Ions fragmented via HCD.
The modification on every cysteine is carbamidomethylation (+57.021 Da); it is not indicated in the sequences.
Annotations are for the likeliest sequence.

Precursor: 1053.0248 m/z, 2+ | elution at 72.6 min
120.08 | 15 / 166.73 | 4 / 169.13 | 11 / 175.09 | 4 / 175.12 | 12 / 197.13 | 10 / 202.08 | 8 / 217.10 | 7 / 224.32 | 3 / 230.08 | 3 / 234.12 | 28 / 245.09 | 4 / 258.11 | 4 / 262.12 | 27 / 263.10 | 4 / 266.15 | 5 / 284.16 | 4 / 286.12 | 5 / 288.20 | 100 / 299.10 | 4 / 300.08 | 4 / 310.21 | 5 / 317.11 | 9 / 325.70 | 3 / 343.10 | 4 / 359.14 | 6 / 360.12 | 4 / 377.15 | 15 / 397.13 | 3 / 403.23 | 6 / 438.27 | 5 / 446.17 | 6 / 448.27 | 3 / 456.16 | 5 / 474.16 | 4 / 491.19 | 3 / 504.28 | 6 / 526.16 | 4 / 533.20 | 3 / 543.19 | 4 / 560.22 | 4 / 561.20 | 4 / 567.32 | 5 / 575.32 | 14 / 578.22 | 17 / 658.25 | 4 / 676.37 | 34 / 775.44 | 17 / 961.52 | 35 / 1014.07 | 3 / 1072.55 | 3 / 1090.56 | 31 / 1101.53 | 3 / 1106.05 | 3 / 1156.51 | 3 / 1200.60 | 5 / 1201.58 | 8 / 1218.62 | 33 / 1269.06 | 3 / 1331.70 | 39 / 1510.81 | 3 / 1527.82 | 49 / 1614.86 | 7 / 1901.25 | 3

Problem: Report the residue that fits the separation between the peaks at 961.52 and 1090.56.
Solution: Subtraction gives 129.04, which matches the residue mass of glutamate (E) (129.04).

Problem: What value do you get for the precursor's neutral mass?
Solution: The calculation (m/z − 1.00728) × 2 returns 2104.035 Da.

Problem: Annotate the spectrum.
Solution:
175.12	y1 +R
288.20	y2 +I
403.23	y3 +D
504.28	y4 +T
575.32	y5 +A
676.37	y6 +T
775.44	y7 +V
961.52	y8 +W
1090.56	y9 +E
1218.62	y10 +Q
1331.70	y11 +L
1527.82	y13 +PV
1614.86	y14 +S
262.12	b2 +NF
377.15	b3 +D
491.19	b4 +N
578.22	b5 +S
1072.55	y9-H2O
1200.60	y10-H2O
1201.58	y10-NH3
1510.81	y13-NH3
245.09	b2-NH3
359.14	b3-H2O
360.12	b3-NH3
474.16	b4-NH3
560.22	b5-H2O
561.20	b5-NH3
658.25	b6-NH3
234.12	a2
169.13	int PV-CO
197.13	int PV
202.08	int NS
230.08	int DN
258.11	int QE
263.10	int FD
266.15	int SPV-H2O
284.16	int SPV
299.10	int DNS-H2O
310.21	int PVL
317.11	int DNS
438.27	int PVLQ
567.32	int PVLQE
120.08	imm F

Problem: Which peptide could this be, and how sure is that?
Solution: NFDNSPVLQEWVTATDIR
Probability correct: 0.99

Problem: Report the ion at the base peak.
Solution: Peak at m/z 288.20, assigned y2: the last 2 residues (IR), charge 1+.

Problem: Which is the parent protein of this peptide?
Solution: Laminin subunit gamma-1 (LAMC1, P11047), residues 233 to 250.

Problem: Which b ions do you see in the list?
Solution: b2, b3, b4 and b5.